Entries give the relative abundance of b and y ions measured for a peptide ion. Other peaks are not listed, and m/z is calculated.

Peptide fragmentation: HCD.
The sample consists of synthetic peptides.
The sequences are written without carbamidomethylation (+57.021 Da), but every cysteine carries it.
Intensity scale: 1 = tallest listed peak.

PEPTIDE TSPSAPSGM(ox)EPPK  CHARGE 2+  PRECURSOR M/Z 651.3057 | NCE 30
189.087:0.070 = b2
244.166:0.020 = y2
341.218:0.160 = y3
373.172:0.010 = b4
429.705:0.120 = y8(2+)
444.209:0.030 = b5
465.223:0.100 = y9(2+)
557.266:1.000 = y11(2+)
600.782:0.030 = y12(2+)
674.318:0.030 = y6
761.350:0.050 = y7
858.403:0.800 = y8
929.440:0.160 = y9
1016.472:0.160 = y10
1113.525:0.110 = y11

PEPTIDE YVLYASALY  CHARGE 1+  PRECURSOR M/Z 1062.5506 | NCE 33
182.081:0.020 = y1
263.139:1.000 = b2
295.165:0.120 = y2
366.202:0.010 = y3
376.223:0.910 = b3
539.286:0.120 = b4
610.324:0.110 = b5
697.356:0.070 = b6
768.393:0.070 = b7

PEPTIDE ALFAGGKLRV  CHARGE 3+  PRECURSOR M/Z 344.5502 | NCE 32
118.086:0.040 = y1
185.128:0.090 = b2
258.187:0.020 = y4(2+)
274.187:0.030 = y2
286.698:0.080 = y5(2+)
315.208:0.330 = y6(2+)
350.727:0.410 = y7(2+)
387.271:0.200 = y3
424.261:0.140 = y8(2+)
515.366:0.070 = y4
572.388:0.170 = y5
629.409:1.000 = y6
700.446:0.740 = y7
847.515:0.070 = y8

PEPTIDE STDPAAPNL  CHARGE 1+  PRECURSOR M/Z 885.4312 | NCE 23
343.198:1.000 = y3
401.167:0.020 = b4
414.235:0.120 = y4
472.204:0.030 = b5
543.241:0.960 = b6
582.325:0.280 = y6
640.294:0.030 = b7
697.352:0.040 = y7
754.337:0.040 = b8

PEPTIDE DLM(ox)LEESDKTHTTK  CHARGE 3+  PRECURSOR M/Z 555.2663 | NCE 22
229.118:0.180 = b2
358.208:0.010 = y6(2+)
376.154:0.090 = b3
459.238:0.020 = y8(2+)
489.238:0.020 = b4
523.759:0.060 = y9(2+)
588.281:0.170 = y10(2+)
644.823:0.530 = y11(2+)
718.340:1.000 = y12(2+)

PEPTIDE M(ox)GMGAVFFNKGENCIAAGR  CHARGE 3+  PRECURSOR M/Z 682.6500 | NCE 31
175.119:0.250 = y1
205.064:0.180 = b2
232.140:0.110 = y2
303.178:0.190 = y3
324.168:0.030 = y6(2+)
336.105:0.180 = b3
374.215:0.390 = y4
393.126:0.030 = b4
464.163:0.140 = b5
487.299:0.180 = y5
538.269:0.330 = y10(2+)
563.232:0.050 = b6
595.291:0.250 = y11(2+)
647.329:0.220 = y6
668.825:0.440 = y12(2+)
742.359:0.810 = y13(2+)
761.372:0.300 = y7
791.893:0.590 = y14(2+)
827.412:0.130 = y15(2+)
855.923:0.640 = y16(2+)
890.415:0.180 = y8
947.436:1.000 = y9
1075.531:0.190 = y10
1189.574:0.190 = y11
1336.643:0.090 = y12

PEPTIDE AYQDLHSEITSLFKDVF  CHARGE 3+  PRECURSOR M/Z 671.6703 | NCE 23
166.086:1.000 = y1
235.108:0.290 = b2
265.155:0.050 = y2
363.166:0.070 = b3
384.718:0.070 = y6(2+)
428.234:0.090 = y7(2+)
472.709:0.180 = b8(2+)
478.193:0.030 = b4
478.758:0.180 = y8(2+)
508.277:0.140 = y4
529.251:0.190 = b9(2+)
535.300:0.020 = y9(2+)
579.775:0.330 = b10(2+)
623.291:0.080 = b11(2+)
655.345:0.680 = y5
679.833:0.030 = b12(2+)
711.867:0.020 = y12(2+)
728.336:0.020 = b6
753.367:0.020 = b13(2+)
768.429:0.210 = y6
817.415:0.010 = b14(2+)
825.922:0.120 = y14(2+)
855.461:0.260 = y7
874.928:0.340 = b15(2+)
889.952:0.370 = y15(2+)
924.462:0.680 = b16(2+)
944.411:0.190 = b8
956.509:0.170 = y8
971.483:0.020 = y16(2+)
1057.495:0.170 = b9
1069.593:0.020 = y9
1158.543:0.040 = b10
1245.575:0.030 = b11
1358.659:0.010 = b12
1505.727:0.010 = b13